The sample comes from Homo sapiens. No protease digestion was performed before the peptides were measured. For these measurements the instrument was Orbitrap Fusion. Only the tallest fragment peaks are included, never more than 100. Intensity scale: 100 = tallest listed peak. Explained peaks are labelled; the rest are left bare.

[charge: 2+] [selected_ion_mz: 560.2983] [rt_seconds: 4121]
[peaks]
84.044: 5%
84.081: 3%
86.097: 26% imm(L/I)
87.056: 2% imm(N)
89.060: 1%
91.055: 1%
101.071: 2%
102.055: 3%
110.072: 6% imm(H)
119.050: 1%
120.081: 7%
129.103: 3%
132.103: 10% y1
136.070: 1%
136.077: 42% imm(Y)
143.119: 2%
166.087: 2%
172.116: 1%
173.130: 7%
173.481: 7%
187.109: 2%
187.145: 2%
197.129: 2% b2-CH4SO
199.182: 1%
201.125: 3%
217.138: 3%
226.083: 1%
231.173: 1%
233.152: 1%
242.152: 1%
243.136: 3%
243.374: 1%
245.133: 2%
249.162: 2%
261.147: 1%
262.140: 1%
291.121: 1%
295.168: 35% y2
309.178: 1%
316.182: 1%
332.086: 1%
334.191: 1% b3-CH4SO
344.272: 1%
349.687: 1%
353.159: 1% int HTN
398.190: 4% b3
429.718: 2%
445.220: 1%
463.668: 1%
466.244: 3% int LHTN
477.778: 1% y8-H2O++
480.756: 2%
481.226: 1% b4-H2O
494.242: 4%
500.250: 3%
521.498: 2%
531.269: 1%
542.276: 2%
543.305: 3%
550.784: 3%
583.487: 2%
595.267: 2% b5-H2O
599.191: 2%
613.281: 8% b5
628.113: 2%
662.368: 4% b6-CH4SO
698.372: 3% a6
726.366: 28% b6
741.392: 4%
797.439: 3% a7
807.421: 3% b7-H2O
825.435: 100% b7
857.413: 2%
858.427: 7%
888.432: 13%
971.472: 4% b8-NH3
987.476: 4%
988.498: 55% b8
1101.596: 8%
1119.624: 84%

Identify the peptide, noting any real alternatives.
M(+15.99)LHTNLVYL [98%]

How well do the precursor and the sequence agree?
Since the calculated m/z is 560.2970, the error works out to +2.3 ppm.

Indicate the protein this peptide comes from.
Protein SSXT (SS18, Q15532), residues 53 to 61.